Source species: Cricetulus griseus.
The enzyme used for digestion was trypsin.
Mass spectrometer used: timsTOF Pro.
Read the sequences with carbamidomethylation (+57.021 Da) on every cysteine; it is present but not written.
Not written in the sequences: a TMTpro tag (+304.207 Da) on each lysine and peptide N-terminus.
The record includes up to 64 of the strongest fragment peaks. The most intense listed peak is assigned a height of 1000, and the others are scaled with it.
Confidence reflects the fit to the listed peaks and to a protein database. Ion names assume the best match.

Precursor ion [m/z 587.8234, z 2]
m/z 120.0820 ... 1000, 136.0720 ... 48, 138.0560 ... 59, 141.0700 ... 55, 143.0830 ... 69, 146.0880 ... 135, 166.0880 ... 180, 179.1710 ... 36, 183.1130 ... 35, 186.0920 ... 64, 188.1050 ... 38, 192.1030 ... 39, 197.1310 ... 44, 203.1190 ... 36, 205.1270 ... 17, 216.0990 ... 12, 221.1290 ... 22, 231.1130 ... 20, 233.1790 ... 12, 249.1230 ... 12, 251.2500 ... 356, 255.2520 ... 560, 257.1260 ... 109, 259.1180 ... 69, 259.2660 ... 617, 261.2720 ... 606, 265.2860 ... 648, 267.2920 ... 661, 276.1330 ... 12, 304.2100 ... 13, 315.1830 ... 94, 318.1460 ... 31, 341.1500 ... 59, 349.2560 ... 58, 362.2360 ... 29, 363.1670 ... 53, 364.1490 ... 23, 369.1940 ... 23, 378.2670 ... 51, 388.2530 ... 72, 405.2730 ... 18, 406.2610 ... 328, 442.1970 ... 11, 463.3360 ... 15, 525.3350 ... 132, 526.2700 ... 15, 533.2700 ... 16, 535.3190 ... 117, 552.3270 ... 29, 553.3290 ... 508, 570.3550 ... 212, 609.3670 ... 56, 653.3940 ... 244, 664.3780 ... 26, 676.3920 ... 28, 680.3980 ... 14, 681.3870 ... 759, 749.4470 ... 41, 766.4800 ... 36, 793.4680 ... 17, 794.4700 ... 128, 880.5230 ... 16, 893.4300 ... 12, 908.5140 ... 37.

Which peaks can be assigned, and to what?
y1 +F at 166.0880, b1 +T at 406.2610, b2 +F at 553.3290, b3 +Q at 681.3870, b4 +I at 794.4700, b5 +N at 908.5140, y2-H2O at 249.1230, y3-H2O at 363.1670, y3-NH3 at 364.1490, b2-H2O at 535.3190, a1 at 378.2670, a2 at 525.3350, a3 at 653.3940, a4 at 766.4800, a5 at 880.5230, int(NT) at 216.0990, int(FQ) at 276.1330, immonium F at 120.0820

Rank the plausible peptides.
TFQINTF
Assignment confidence: near certain, 98%